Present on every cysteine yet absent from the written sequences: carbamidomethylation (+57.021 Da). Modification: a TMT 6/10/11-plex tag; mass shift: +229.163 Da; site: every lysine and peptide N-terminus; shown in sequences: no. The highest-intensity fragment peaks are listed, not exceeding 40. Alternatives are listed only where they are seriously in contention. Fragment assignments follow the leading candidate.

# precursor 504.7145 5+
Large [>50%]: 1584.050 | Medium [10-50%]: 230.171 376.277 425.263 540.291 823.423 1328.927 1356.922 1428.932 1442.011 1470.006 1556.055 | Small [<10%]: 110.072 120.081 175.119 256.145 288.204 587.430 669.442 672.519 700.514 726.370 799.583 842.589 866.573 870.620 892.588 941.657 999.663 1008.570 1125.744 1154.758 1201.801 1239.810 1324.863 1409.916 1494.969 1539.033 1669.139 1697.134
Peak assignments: y(1) +R 175.119, y(2) +I 288.204, y(3) +H 425.263, y(4) +N(deam) 540.291, y(5) +W 726.370, y(6) +P 823.423, b(1) +K 587.430, b(2) +L 700.514, b(3) +V 799.583, b(4) +A 870.620, b(5) +E 999.663, b(6) +K 1356.922, b(7) +L 1470.006, b(8) +N 1584.050, b(9) +I 1697.134, a(2) 672.519, a(6) 1328.927, a(7) 1442.011, a(8) 1556.055, a(9) 1669.139, immonium H 110.072, whole tag 230.171
Proposed peptide: KLVAEKLNIPWN(deam)HIR
Confidence: firm
Modifications: deamidation on N12
Protein: L-aminoadipate-semialdehyde dehydrogenase-phosphopantetheinyl transferase (AASDHPPT, Q9NRN7)
Position in protein: 69-83
Stretches of unproven order: none

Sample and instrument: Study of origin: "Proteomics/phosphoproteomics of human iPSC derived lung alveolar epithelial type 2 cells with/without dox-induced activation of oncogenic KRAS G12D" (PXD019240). Derived from Homo sapiens. Experimental condition: strain: iPSC line with NKX2-1 GFP and SFTPC tdTomato reporters; material: iPSC-derived alveolar epithelial type 2 cells; genotype: doxycycline-inducible KRAS G12D in AAVS1; extract: whole proteome; tmt mix: doxycycline vs vehicle. Proteins were subjected to digestion with trypsin. The instrument in this experiment was Q Exactive HF-X. Fragments with a clear isotope pattern were recalculated as singly charged ions.